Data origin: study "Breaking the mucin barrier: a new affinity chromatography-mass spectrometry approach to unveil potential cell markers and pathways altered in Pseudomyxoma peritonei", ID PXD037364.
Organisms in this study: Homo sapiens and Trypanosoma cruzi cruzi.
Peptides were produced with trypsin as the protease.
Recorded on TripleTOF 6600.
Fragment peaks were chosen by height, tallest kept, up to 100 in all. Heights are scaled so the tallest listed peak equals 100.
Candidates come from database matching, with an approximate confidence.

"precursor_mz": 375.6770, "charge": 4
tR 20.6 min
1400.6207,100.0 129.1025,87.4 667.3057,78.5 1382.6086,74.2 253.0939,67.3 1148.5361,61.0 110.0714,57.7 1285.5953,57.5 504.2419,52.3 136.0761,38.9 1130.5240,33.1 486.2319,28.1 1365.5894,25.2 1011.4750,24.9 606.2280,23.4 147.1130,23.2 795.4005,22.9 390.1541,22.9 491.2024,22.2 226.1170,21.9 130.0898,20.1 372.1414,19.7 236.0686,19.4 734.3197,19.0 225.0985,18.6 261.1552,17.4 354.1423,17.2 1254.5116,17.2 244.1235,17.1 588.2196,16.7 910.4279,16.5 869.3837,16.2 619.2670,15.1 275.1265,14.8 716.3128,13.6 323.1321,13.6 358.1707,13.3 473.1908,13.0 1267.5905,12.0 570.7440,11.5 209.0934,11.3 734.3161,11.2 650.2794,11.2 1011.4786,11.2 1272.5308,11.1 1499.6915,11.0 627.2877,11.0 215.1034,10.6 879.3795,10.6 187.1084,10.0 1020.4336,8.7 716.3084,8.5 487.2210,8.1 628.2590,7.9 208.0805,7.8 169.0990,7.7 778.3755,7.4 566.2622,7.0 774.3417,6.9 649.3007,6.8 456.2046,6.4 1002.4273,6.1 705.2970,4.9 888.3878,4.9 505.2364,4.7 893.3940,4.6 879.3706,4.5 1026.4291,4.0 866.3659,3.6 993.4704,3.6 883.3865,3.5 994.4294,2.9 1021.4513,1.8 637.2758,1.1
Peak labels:
147.11: y1
261.16: y2
504.24: y4
667.31: y5
795.40: y6
910.43: y7
1011.48: y8
1148.54: y9
1285.60: y10
1400.62: y11
215.10: b2
705.30: b6
129.10: y1-H2O
358.17: y3-NH3
486.23: y4-H2O
649.30: y5-H2O
650.28: y5-NH3
778.38: y6-NH3
893.39: y7-NH3
993.47: y8-H2O
1130.52: y9-H2O
566.26: y9-NH3++
1267.59: y10-H2O
1382.61: y11-H2O
187.11: a2
1499.69: p
225.10: internal-DH-CO
253.09: internal-DH
275.13: internal-HH
354.14: internal-HTD
390.15: internal-DHH
491.20: internal-DHHT
110.07: imm H
136.08: imm Y
Leading candidate: VDHHTDKYENNK [very high, 99%]
Chemical formula: C63H94N20O23
Intensity explained: 70%
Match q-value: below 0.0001
Species: Homo sapiens
Stretches of unproven order: E9-N10